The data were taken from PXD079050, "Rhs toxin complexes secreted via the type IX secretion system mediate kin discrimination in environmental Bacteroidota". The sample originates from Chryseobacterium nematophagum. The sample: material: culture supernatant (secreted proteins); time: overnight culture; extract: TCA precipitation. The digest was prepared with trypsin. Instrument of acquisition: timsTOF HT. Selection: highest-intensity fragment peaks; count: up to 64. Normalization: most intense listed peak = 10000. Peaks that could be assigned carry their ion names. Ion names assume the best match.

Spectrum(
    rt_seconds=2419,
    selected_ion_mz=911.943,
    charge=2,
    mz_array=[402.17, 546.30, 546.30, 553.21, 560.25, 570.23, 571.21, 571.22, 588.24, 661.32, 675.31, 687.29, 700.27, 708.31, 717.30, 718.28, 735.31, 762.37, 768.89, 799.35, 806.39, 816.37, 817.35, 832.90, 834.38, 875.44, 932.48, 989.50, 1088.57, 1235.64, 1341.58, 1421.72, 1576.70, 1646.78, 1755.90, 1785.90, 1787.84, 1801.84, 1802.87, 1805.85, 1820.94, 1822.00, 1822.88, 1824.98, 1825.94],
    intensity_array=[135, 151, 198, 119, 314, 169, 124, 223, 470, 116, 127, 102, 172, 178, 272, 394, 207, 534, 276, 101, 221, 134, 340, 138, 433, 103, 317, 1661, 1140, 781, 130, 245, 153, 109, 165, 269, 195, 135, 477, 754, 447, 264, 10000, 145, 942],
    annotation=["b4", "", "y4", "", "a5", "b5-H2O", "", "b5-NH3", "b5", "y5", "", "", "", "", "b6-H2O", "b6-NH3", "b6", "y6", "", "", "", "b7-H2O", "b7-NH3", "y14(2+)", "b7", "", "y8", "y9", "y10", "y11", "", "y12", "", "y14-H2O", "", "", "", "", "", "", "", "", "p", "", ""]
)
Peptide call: GTENWFVGGITDENKR, firm
Chemical formula: C79H119N23O27
Monoisotopic mass: 1821.8646 Da
Bond coverage: 9 of 15
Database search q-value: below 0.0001
Residues the ladder does not order: G1-T2, E3-N4, G9-I10, E13-R16